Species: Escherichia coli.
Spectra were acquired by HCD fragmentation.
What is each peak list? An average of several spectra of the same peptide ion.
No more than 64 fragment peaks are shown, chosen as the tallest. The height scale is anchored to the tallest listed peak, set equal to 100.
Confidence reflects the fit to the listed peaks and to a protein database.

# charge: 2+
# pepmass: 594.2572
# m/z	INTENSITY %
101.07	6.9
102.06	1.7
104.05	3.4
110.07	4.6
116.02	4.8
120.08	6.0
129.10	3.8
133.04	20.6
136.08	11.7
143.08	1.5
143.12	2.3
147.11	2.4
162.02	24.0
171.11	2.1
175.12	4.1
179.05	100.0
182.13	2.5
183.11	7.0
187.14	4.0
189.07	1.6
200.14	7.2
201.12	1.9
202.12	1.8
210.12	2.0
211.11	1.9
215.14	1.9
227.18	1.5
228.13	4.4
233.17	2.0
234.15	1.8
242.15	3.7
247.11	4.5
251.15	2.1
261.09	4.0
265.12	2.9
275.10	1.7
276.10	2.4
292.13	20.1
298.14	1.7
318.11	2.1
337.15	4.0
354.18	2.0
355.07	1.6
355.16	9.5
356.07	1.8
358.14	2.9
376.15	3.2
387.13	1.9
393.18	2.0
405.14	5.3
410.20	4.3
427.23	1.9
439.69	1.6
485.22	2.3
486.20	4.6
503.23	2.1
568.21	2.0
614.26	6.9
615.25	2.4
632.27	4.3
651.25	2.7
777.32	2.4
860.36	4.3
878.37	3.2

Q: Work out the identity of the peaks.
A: 179.05 -> y1 +C(+57.02) | 292.13 -> y2 +L | 393.18 -> y3 +T | 228.13 -> b2 +QV | 503.23 -> b5 +SGM | 632.27 -> b6 +E | 210.12 -> b2-H2O | 211.11 -> b2-NH3 | 298.14 -> b3-NH3 | 354.18 -> b4-H2O | 355.16 -> b4-NH3 | 485.22 -> b5-H2O | 486.20 -> b5-NH3 | 614.26 -> b6-H2O | 615.25 -> b6-NH3 | 777.32 -> b7-H2O | 878.37 -> b8-H2O | 101.07 -> a1 | 200.14 -> a2 | 187.14 -> TL-CO internal | 189.07 -> GM internal | 215.14 -> TL internal | 247.11 -> YT-H2O internal | 261.09 -> ME internal | 265.12 -> YT internal | 276.10 -> SGM internal | 318.11 -> GME internal | 405.14 -> SGME internal | 102.06 -> imm(E) | 104.05 -> imm(M) | 133.04 -> imm(C(cam)) | 136.08 -> imm(Y)

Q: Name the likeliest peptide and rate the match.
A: QVSGMEYTLC(+57.02) (prob. 0.99)

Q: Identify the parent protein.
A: 3-oxoacyl-[acyl-carrier-protein] synthase 2 (fabF, P0AAI5), residues 387 to 396.

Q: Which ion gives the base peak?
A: The peak at m/z 179.05 is the ion y1, which here means the last residue (C), charge 1+.